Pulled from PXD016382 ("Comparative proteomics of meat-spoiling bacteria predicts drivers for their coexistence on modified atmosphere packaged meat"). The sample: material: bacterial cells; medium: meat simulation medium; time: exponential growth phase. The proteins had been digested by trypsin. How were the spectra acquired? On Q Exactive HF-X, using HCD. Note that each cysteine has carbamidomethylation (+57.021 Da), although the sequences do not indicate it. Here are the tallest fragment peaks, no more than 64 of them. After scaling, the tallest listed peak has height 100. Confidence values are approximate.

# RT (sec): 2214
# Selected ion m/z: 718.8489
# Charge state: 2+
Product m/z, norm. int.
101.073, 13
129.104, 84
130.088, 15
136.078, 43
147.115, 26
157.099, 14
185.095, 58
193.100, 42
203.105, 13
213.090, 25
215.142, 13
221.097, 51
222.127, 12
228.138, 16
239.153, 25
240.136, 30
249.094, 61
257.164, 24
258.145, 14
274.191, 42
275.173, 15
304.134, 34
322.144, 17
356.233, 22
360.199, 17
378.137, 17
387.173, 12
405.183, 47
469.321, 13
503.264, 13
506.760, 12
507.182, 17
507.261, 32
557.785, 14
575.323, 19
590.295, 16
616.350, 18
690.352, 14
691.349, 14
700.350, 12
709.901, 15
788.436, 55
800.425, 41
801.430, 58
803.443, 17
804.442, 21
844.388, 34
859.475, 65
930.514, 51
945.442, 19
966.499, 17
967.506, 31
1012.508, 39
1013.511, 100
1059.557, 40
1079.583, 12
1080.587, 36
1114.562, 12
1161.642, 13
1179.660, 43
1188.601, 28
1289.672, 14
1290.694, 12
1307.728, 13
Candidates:
- M(ox)TEEAAATLNDVR [very strong]
PTMs: oxidation on M1; Explained intensity: 30%; Bond coverage: 8 of 12; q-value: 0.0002; Source protein: S-adenosylmethionine:tRNA ribosyltransferase-isomerase (queA, A0A1D2KIQ1); Neutral mass: 1435.683 Da; Residues whose order the peaks leave open: M1-T2, A7-T8, N10-D11, V12-R13
Assigned peaks: [(859.475, "y8+"), (249.094, "b2+"), (185.095, "b2-CH4SO+"), (788.436, "y7+"), (221.097, "a2+"), (930.514, "y9+"), (274.191, "y2+"), (1059.557, "y10+"), (1188.601, "y11+"), (257.164, "y2-NH3+"), (616.350, "y5+"), (378.137, "b3+"), (507.182, "b4+"), (503.264, "y4+")]
Likely co-fragmented peptide: KQVLYLDSNVQK (2+, m/z 717.91): y1+ 147.115, y2+ 275.173, b3+ 356.233, b4+ 469.321, y5+ 575.323, y6+ 690.352, y8+ 966.499, y9+ 1079.583